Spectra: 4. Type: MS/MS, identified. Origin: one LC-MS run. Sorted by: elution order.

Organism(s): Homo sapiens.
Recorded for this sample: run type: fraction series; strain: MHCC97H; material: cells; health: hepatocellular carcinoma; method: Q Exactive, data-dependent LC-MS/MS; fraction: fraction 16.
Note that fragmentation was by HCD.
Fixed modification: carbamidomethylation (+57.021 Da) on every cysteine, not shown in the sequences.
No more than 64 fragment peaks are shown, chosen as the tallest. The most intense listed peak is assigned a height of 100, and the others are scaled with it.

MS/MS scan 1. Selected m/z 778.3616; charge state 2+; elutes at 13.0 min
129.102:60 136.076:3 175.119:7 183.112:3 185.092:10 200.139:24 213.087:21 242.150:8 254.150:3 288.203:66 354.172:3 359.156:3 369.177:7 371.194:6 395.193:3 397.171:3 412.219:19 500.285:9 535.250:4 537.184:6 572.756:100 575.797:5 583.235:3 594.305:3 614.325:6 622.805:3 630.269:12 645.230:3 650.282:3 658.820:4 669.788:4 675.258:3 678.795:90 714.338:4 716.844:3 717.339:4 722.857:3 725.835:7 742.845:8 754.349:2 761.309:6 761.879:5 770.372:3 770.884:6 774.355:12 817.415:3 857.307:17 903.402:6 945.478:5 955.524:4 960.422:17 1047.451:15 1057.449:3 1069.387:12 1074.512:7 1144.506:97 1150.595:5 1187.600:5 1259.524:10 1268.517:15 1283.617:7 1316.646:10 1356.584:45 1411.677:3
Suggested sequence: AKPDPSGECNPDLR
Reliability: very high, 99%
Monoisotopic mass: 1554.7097 Da
Order not fixed by the main ion series: P11-D12
Annotated peaks: 175.119: y(1), 183.112: b(2)-17, 185.092: int(PS), 200.139: b(2), 213.087: int(PD), 288.203: y(2), 395.193: b(4)-17, 397.171: int(PDPS), 412.219: b(4), 500.285: y(4), 572.756: y(10)^2+, 583.235: int(PDPSGE), 614.325: y(5), 630.269: y(11)^2+, 645.230: int(PSGECN), 669.788: y(12)-18^2+, 678.795: y(12)^2+, 742.845: y(13)^2+, 774.355: y(6), 903.402: y(7), 960.422: y(8), 1047.451: y(9), 1144.506: y(10), 1259.524: y(11), 1268.517: b(12), 1356.584: y(12)

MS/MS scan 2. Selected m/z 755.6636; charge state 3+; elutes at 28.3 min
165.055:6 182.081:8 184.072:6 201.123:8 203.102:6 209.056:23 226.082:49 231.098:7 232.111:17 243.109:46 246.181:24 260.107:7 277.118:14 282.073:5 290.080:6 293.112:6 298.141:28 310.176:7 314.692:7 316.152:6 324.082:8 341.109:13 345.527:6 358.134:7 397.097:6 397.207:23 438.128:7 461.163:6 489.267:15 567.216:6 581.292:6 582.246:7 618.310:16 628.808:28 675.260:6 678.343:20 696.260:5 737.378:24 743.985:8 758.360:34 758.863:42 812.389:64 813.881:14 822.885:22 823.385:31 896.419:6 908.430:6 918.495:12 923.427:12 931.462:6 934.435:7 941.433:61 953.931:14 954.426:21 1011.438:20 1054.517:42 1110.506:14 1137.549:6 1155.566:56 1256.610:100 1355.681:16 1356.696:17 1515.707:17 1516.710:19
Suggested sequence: NQDDFECVTTLEGHENEVK at M+1
Reliability: high, 90%
Monoisotopic mass: 2262.9699 Da
Order not fixed by the main ion series: N1-Q2, G13-H14, N16-E17, V18-K19
Annotated peaks: 201.123: int(VT), 203.102: int(TT), 226.082: b(2)-17, 232.111: int(CV-28), 243.109: b(2), 246.181: y(2), 260.107: int(CV), 277.118: int(FE), 290.080: int(EC), 341.109: b(3)-17, 358.134: b(3), 489.267: y(4), 618.310: y(5), 628.808: y(11)^2+, 678.343: y(12)^2+, 758.360: y(13)^2+, 758.863: y(13)^2+ 13C, 812.389: y(7), 813.881: y(14)-18^2+, 822.885: y(14)^2+, 823.385: y(14)^2+ 13C, 896.419: y(15)^2+, 923.427: y(8)-18, 941.433: y(8), 953.931: y(16)^2+, 954.426: y(16)^2+ 13C, 1011.438: y(17)^2+, 1054.517: y(9), 1137.549: y(10)-18, 1155.566: y(10), 1256.610: y(11), 1355.681: y(12), 1515.707: y(13), 1516.710: y(13) 13C

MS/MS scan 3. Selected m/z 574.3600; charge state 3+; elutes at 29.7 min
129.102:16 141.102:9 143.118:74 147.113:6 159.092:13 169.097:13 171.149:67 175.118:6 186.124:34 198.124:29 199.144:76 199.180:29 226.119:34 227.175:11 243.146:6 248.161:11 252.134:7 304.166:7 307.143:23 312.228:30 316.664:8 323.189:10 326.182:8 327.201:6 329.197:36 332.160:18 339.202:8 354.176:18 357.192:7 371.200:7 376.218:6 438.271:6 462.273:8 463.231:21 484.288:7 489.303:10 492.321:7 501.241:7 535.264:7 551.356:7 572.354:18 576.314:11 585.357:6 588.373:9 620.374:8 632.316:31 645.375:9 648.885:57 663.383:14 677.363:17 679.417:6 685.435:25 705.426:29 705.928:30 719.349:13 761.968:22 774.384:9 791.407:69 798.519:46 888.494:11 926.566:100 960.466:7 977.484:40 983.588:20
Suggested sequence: VVIIGAGKPAAVVLQTKG
Reliability: high, 90%
Monoisotopic mass: 1720.0611 Da
Order not fixed by the main ion series: A6-K8, P9-V13, L14-G18
Annotated peaks: 171.149: a(2), 186.124: y(2)-18, 199.144: b(2), 312.228: b(3), 339.202: int(PAAV), 438.271: int(PAAVV), 551.356: int(PAAVVL), 588.373: b(13)^2+, 620.374: y(13)^2+, 648.885: y(14)^2+, 705.426: y(15)^2+, 705.928: y(15)^2+ 13C, 761.968: y(16)^2+, 983.588: y(10)

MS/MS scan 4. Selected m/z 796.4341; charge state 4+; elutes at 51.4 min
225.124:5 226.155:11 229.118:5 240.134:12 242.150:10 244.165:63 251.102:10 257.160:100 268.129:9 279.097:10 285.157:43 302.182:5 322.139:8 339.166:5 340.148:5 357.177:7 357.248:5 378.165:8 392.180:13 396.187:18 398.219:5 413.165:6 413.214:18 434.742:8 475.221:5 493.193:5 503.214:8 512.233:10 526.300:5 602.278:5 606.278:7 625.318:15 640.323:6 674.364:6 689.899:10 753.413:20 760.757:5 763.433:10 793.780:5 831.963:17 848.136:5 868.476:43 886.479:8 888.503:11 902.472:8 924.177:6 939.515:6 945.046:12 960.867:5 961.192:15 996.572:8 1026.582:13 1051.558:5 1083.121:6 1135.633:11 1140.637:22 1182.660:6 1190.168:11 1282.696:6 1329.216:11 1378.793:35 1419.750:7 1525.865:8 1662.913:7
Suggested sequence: [Carbamyl]-KLQLDYVDLYLLHFPMALKPGETPLPK
Reliability: high, 85%
Monoisotopic mass: 3181.7250 Da
Order not fixed by the main ion series: K1-Q3, P15-P24, P26-K27
Annotated peaks: 226.155: y(2)-18, 244.165: y(2), 357.177: int(QLD), 357.248: y(3), 398.219: int(LHF), 493.193: int(DYVD), 689.899: y(13)^2+, 760.757: y(20)^3+, 763.433: y(14)^2+, 793.780: y(21)^3+, 831.963: y(15)^2+, 848.136: y(22)^3+, 886.479: y(23)^3+, 888.503: y(16)^2+, 924.177: y(24)^3+, 945.046: y(17)^2+, 1026.582: y(18)^2+, 1083.121: y(19)^2+, 1140.637: y(20)^2+, 1190.168: y(21)^2+, 1329.216: y(23)^2+, 1378.793: y(13), 1525.865: y(14), 1662.913: y(15)